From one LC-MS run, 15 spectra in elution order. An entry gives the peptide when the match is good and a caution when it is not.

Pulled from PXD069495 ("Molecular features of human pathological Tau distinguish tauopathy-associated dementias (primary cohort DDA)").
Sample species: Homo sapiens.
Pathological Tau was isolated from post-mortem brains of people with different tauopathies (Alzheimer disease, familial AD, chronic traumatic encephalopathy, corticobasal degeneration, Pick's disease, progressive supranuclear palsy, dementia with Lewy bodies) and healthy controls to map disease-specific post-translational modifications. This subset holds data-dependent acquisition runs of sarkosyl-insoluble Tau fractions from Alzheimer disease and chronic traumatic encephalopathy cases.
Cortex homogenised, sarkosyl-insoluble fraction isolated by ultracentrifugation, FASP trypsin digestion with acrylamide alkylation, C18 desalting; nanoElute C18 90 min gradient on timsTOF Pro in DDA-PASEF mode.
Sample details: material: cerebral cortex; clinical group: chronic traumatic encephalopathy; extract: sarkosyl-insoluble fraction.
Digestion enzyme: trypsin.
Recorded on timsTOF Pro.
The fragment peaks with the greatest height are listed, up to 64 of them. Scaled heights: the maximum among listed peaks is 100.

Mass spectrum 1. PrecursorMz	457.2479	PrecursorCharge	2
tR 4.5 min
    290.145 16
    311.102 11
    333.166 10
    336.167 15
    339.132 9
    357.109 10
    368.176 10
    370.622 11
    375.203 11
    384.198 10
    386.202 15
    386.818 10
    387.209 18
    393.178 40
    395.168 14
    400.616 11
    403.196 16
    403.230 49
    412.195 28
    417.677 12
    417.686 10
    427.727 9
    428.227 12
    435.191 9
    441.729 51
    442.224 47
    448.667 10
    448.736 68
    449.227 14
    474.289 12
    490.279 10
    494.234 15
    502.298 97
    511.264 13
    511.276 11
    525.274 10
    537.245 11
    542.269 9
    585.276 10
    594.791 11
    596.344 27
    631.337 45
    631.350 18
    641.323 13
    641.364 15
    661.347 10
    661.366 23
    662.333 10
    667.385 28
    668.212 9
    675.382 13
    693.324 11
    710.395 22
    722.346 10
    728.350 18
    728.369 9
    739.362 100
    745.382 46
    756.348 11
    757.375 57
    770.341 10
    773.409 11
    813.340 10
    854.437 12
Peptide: unassigned

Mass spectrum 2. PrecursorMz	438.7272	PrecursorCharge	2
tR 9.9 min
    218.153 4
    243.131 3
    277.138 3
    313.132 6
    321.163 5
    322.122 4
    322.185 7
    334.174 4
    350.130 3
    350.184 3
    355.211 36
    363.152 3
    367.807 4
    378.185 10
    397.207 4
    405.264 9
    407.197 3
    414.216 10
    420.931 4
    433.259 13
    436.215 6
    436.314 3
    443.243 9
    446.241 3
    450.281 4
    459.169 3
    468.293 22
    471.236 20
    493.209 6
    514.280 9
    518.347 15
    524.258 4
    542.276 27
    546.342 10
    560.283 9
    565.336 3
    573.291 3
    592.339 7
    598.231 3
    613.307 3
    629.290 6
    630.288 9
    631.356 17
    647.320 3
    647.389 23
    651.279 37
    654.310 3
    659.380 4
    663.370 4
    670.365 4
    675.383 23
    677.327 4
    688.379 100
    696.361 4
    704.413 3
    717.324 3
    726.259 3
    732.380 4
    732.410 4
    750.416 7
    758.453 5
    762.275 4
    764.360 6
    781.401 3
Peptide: GMGYLHAK
Match confidence: probable, 85%
Interpreted peaks: 218.15 (y2) | 322.19 (internal-LHA) | 334.17 (internal-GYL) | 355.21 (y3) | 414.22 (internal-YLH) | 450.28 (y4-H2O) | 468.29 (y4) | 471.24 (internal-GYLH) | 631.36 (y5) | 688.38 (y6)

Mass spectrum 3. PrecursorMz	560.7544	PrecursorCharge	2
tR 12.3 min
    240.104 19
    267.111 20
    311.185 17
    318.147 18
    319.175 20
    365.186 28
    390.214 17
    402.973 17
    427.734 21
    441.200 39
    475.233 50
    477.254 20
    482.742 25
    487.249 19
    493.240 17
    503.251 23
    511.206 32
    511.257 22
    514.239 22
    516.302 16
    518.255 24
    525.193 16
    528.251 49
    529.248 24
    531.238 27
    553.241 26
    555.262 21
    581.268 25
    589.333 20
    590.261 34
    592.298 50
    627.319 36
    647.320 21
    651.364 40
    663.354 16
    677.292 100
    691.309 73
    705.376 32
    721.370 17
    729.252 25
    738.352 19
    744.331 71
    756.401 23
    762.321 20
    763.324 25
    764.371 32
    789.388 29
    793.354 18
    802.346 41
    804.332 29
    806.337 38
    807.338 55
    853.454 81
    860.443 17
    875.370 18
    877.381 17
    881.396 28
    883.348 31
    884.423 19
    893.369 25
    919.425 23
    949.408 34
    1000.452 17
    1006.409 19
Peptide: GGSLESDGC[Propionamide]PK
Match confidence: probable, 90%
Interpreted peaks: 475.23 (y4) | 531.24 (b6) | 590.26 (y5) | 677.29 (y6) | 806.34 (y7) | 919.43 (y8)

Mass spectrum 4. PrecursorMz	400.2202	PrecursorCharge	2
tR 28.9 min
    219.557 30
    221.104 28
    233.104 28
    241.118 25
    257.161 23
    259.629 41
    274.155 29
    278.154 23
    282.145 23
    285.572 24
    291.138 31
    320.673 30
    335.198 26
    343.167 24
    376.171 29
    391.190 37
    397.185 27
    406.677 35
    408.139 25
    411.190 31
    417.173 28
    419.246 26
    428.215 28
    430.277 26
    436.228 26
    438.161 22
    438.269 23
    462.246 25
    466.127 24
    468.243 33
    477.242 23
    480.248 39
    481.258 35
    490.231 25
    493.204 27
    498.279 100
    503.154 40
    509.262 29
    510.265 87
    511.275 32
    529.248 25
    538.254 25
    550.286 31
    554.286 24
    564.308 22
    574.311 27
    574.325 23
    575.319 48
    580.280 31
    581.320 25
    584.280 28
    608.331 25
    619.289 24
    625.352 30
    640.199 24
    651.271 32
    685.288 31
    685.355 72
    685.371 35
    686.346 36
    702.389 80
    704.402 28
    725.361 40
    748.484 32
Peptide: no peptide assigned

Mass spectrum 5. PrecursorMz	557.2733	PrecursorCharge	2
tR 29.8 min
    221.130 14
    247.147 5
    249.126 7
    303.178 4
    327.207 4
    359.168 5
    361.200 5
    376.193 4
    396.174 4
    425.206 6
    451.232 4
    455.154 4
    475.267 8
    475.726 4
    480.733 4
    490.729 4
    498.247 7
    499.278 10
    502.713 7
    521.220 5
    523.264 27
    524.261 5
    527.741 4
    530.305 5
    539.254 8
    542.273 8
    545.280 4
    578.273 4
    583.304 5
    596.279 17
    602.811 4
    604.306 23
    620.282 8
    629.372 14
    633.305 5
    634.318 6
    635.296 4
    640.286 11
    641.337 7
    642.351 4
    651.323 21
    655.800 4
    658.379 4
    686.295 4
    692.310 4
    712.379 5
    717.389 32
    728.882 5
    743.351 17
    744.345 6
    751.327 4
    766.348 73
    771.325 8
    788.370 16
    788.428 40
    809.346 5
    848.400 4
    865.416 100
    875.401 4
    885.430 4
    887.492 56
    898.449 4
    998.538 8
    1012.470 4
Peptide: TFVDQYGQR
Match confidence: probable, 95%
Interpreted peaks: 221.13 (a2) | 249.13 (b2) | 303.18 (y2) | 523.26 (y4) | 651.32 (y5) | 766.35 (y6) | 848.40 (y7-NH3) | 865.42 (y7) | 1012.47 (y8)

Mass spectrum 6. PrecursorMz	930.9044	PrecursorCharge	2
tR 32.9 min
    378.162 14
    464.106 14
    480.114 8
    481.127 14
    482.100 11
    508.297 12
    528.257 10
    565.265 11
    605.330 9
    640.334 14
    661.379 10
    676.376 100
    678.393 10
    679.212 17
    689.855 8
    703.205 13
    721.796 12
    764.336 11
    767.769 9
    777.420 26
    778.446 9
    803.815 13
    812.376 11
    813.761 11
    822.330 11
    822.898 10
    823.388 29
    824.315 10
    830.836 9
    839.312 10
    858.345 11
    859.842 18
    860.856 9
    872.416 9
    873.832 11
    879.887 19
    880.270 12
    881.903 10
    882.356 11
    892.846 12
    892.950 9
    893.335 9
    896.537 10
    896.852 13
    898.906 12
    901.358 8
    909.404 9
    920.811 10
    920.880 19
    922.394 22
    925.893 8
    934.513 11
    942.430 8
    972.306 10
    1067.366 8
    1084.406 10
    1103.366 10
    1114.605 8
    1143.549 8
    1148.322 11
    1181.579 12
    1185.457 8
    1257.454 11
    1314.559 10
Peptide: unidentified

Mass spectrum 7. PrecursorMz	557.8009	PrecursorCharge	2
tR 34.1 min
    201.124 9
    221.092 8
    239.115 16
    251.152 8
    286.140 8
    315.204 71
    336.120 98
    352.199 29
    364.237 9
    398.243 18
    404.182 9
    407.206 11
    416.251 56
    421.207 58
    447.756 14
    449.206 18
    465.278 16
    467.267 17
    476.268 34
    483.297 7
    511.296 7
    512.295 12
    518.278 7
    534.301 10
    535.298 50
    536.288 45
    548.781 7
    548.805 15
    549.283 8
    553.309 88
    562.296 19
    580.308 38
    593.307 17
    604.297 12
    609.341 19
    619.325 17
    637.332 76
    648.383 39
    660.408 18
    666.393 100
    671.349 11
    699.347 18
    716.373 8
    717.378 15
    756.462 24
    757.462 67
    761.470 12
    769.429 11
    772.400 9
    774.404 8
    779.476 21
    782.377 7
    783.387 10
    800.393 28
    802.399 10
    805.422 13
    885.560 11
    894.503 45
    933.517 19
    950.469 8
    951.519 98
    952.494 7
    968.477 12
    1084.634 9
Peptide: LHTLDTC[Propionamide]LK
Match confidence: possible, 40%
Interpreted peaks: 251.15 (b2) | 352.20 (b3) | 465.28 (b4) | 535.30 (y4) | 548.81 (prec-H2O++) | 549.28 (prec-NH3++) | 562.30 (b5-H2O) | 580.31 (b5) | 950.47 (b8-H2O) | 968.48 (b8)

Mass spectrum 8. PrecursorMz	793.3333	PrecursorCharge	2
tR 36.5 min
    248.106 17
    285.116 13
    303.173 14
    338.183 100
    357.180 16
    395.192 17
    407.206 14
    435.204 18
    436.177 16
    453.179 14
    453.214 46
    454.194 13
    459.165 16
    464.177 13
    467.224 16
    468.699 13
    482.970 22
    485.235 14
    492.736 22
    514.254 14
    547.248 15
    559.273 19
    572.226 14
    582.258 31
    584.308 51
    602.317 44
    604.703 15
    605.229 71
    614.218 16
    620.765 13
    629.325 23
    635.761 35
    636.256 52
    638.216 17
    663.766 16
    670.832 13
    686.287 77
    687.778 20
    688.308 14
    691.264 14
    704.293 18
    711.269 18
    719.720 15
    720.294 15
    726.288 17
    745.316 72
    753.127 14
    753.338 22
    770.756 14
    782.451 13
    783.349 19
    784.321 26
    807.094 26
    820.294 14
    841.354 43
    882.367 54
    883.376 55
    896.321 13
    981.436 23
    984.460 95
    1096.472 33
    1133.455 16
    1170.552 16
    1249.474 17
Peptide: unassigned

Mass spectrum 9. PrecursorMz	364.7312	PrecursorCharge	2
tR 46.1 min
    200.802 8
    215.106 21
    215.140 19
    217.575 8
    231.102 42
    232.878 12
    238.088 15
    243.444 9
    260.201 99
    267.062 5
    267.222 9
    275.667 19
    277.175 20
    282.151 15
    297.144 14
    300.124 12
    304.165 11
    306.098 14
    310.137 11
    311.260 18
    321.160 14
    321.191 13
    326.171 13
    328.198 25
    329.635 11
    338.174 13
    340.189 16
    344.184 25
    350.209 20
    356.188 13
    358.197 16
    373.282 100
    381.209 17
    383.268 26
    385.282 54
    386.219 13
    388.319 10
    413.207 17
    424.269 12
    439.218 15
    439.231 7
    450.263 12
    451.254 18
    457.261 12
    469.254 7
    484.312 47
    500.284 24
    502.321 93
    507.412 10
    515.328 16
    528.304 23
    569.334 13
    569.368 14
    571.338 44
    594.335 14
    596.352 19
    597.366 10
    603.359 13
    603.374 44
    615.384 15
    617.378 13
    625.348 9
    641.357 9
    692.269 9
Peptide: unidentified

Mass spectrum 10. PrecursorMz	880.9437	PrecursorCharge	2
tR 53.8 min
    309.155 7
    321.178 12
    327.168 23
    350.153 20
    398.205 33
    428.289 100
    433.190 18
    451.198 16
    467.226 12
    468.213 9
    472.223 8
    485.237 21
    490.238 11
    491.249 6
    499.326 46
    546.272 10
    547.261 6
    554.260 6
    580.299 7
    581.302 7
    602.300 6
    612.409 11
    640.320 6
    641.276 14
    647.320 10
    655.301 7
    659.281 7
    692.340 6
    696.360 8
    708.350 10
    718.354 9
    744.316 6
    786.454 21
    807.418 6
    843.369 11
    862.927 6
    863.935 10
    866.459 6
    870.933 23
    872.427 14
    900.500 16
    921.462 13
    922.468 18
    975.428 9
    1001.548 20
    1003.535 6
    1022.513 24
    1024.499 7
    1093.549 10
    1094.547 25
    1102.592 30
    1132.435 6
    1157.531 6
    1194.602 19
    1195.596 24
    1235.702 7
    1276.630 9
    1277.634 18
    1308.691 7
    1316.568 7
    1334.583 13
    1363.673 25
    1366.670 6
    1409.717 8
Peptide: no peptide assigned

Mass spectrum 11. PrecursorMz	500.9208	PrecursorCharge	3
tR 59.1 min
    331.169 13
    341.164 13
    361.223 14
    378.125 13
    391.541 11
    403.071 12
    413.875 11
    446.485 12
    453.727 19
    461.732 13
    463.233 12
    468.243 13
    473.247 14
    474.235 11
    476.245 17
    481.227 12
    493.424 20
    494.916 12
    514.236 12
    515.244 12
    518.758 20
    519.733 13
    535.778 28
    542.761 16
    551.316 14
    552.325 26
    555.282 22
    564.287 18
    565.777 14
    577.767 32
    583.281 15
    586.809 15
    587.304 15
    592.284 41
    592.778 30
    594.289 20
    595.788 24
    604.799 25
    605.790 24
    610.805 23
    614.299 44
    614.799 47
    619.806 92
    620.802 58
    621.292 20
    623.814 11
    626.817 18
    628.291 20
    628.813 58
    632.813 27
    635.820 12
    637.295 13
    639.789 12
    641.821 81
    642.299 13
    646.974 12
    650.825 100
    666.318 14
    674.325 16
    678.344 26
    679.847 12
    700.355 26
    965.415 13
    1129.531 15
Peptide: unidentified

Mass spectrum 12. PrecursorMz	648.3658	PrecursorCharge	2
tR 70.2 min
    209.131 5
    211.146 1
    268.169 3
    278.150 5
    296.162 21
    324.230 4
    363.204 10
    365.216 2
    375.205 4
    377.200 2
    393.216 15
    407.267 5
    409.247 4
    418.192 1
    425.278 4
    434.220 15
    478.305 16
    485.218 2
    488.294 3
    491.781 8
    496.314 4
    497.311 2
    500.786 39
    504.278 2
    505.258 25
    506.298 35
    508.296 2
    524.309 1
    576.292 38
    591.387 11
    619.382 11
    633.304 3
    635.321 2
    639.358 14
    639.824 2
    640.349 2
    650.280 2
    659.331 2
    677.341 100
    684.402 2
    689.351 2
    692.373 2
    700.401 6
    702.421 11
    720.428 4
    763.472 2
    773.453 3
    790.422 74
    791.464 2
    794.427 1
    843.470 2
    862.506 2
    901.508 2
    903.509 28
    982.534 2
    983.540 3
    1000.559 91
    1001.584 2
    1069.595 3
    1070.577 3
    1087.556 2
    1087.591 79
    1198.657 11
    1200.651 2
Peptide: no confident match

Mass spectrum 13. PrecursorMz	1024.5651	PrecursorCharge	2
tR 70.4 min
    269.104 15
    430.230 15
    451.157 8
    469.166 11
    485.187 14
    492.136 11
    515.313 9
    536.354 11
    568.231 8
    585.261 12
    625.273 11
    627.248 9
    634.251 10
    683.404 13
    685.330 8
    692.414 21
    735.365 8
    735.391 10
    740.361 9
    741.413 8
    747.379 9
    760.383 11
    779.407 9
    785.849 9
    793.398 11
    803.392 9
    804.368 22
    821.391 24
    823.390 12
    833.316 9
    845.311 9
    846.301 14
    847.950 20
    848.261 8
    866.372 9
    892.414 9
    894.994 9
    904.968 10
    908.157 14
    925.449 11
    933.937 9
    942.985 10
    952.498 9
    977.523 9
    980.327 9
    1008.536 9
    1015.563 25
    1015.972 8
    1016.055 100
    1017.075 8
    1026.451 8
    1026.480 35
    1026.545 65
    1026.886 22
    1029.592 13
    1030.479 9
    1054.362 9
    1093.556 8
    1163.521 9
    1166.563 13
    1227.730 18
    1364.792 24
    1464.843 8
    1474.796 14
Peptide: no peptide assigned

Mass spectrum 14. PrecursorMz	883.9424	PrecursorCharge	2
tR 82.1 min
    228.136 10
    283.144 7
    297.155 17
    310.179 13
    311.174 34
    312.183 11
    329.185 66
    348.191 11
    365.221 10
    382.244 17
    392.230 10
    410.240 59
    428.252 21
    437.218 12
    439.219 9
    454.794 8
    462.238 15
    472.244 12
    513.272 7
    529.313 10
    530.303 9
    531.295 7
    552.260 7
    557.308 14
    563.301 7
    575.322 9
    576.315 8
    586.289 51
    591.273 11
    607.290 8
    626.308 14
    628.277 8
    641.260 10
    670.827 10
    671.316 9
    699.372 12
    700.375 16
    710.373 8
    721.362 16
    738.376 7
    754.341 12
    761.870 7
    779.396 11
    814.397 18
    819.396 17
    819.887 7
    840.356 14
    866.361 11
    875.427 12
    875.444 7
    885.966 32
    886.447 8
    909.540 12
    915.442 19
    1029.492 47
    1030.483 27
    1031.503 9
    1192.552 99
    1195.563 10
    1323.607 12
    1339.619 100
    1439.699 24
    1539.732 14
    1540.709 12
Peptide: unassigned

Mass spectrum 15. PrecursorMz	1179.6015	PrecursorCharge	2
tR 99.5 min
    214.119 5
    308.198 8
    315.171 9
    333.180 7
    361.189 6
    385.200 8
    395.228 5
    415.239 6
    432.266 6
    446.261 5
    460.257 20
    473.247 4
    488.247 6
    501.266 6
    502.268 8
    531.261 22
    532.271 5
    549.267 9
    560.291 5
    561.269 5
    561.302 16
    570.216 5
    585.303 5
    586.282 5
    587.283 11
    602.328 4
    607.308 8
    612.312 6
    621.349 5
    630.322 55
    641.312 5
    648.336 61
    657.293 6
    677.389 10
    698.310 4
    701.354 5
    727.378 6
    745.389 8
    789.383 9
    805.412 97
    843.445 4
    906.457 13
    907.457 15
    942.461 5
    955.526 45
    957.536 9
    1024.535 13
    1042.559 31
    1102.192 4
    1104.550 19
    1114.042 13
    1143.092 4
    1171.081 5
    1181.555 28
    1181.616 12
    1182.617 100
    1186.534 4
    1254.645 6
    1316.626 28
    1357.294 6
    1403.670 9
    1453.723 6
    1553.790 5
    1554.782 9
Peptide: unassigned